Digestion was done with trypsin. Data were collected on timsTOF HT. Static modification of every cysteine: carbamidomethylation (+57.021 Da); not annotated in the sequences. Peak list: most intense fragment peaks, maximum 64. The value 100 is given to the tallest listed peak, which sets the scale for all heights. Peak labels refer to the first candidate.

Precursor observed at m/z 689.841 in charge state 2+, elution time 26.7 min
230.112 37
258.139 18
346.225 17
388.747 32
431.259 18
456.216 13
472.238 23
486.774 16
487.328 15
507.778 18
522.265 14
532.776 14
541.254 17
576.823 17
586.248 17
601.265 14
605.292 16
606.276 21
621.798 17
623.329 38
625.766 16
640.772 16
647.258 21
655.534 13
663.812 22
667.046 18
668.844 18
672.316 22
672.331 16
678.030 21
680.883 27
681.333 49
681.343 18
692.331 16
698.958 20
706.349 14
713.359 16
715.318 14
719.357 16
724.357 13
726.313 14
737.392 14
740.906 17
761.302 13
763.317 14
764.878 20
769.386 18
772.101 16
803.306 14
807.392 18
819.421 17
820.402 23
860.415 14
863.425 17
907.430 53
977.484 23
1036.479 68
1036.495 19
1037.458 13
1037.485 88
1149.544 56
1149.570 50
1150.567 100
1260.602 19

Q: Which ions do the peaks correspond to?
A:
  606.28 y5
  719.36 y6
  820.40 y7
  907.43 y8
  1036.48 y9
  1149.57 y10
  230.11 b2
  472.24 b4
  1260.60 y11-17
  541.25 b5-18
  681.33 precursor-17^2
  1037.49 y9 M+1

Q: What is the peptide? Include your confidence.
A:
- TQIESTLNDTEK [0.99]

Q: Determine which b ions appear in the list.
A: b2 and b4.

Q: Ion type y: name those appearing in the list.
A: y5, y6, y7, y8, y9 and y10.

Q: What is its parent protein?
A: Protein pelota homolog (pelA, A0ABY6HR52), residues 316 to 327.